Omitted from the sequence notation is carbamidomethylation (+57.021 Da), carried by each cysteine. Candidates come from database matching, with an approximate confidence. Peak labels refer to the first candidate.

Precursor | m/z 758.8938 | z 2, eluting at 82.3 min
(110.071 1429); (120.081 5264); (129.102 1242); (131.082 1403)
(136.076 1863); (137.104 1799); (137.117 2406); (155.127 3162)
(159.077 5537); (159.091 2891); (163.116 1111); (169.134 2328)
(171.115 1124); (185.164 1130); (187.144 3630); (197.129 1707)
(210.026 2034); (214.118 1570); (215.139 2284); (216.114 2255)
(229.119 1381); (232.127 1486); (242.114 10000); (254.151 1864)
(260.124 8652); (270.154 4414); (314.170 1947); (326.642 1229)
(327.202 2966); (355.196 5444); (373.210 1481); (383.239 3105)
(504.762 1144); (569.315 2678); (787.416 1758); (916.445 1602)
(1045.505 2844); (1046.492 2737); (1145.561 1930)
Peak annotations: y1 +K[Label:13C(6)15N(2)] (155.13); y2 +D (270.15); y3 +I (383.24); y4 +W (569.32); y6 +AF (787.42); y8 +EE (1045.51); b2 +TG (159.08); b3 +T (260.12); b4 +L (373.21); y1-H2O (137.12); b3-H2O (242.11); b4-H2O (355.20); a2 (131.08); a3 (232.13); internal TL-CO (187.14); internal TL-H2O (197.13); internal TL (215.14); internal VE (229.12); imm F (120.08); imm W (159.09)
Best hit: TGTLVEEAFWIDK[Label:13C(6)15N(2)]
Estimated confidence: 99%
Molecular formula: C64[13C]6H105N13[15N]2O22
Precursor error: +2.0 ppm
Cleavages seen: 9 of 12
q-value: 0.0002
Protein: Apoptotic chromatin condensation inducer in the nucleus (ACIN1, Q9UKV3)
Protein positions: 1035-1047
Taxon: Homo sapiens
Neutral mass: 1515.773 Da

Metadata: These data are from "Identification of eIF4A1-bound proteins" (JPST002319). The sample was prepared from Homo sapiens. Sample conditions: strain: HEK293; material: cells; extract: streptavidin pulldown; silac mix: light naive cells vs heavy SBP-tagged eIF4A1-expressing cells. The proteins underwent trypsin digestion. Measurements were performed with Q Exactive as the instrument.